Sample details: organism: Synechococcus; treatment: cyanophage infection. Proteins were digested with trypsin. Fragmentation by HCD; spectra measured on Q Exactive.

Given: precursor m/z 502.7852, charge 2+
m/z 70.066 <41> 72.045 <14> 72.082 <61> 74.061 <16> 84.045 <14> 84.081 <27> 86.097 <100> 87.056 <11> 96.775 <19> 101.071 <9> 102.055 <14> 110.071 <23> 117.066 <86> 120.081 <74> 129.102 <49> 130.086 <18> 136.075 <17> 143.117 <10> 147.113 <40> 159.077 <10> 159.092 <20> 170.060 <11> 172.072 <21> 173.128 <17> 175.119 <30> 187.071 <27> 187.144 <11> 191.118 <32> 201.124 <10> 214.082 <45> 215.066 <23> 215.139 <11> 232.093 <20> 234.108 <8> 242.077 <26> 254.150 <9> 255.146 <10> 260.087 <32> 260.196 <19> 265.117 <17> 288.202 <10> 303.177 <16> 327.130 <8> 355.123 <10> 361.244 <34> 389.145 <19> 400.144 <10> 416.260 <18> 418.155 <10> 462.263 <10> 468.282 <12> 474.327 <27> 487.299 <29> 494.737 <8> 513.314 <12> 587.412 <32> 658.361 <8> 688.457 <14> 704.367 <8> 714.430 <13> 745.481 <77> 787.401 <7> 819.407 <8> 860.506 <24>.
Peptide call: [Carbamidomethyl]-SDGTILTIK (confidence 85%); alternatively something else (confidence 15%)
Chemical formula: C43H77N11O16
Monoisotopic mass: 1003.5550 Da
Precursor error: +0.9 ppm
Intensity explained: 45%
Cleavages seen: 8 of 8
Order not fixed by the main ion series: none
Identified fragments:
  74.061 imm T
  84.081 imm K-17
  86.097 imm L/I
  117.066 a1
  129.102 y1-18
  130.086 y1-17
  147.113 y1
  232.093 a2
  242.077 b2-18
  260.087 b2
  260.196 y2
  361.244 y3
  400.144 b4-18
  418.155 b4
  474.327 y4
  587.412 y5
  688.457 y6
  745.481 y7
  860.506 y8